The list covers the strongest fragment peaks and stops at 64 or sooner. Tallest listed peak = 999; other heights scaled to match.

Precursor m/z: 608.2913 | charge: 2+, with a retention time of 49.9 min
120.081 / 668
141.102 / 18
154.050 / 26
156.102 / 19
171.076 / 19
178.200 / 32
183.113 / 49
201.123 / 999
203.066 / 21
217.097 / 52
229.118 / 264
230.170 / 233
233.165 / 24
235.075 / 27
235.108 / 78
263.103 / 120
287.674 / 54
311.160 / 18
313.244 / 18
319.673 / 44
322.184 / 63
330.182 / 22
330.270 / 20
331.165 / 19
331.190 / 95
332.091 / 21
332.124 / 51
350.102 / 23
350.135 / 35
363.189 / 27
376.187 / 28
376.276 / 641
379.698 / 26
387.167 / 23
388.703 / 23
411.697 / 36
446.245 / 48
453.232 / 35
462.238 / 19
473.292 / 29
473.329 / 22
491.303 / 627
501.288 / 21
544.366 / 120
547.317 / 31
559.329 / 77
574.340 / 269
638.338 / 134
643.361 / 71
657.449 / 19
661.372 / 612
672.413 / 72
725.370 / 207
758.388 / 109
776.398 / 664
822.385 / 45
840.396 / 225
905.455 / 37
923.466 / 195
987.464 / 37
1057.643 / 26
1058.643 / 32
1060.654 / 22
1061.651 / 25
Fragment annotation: [(120.081, "immonium F"), (201.123, "a2"), (203.066, "int DS"), (229.118, "b2"), (230.170, "tag ion"), (235.075, "int SM(ox)"), (235.108, "int FD-CO"), (263.103, "int FD"), (331.190, "y4-CH4SO^2+"), (332.091, "int DSM(ox)-H2O"), (332.124, "int FDS-H2O"), (350.102, "int DSM(ox)"), (350.135, "int FDS"), (363.189, "y4^2+"), (376.187, "b3"), (376.276, "y1"), (411.697, "y5-H2O^2+"), (473.292, "y2-H2O"), (491.303, "y2"), (574.340, "y3-CH4SO"), (638.338, "y3"), (661.372, "y4-CH4SO"), (725.370, "y4"), (776.398, "y5-CH4SO"), (822.385, "y5-H2O"), (840.396, "y5"), (923.466, "y6-CH4SO"), (987.464, "y6")]
Candidates:
* DLFDSM(ox)DK(tmt) [99%]
Mods: oxidation on M6 and a TMT 6/10/11-plex tag on K8 | Formula: C49[13C]4H83N10[15N]O19S | Calculated mass: 1214.5692 Da | Precursor mass error: -0.9 ppm | Explained intensity: 83% | Bond coverage: 6 of 7 | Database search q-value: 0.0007 | Source protein: Ubiquitin carboxyl-terminal hydrolase 14 (Usp14, Q9JMA1) | Observed mass: 1214.568 Da | Order not fixed by the main ion series: D1-L2

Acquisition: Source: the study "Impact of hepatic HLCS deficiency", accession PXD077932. Sample species: Mus musculus. Conditions of this sample: run type: fraction series; material: liver; genotype: Hlcs floxed; time: 24 h fasted; tmt mix: eGFP-injected control and iCre-injected Hlcs liver knockout; fraction: 7. Cleavage enzyme: trypsin. Fragmentation was carried out by HCD, with Orbitrap Fusion Lumos as the instrument.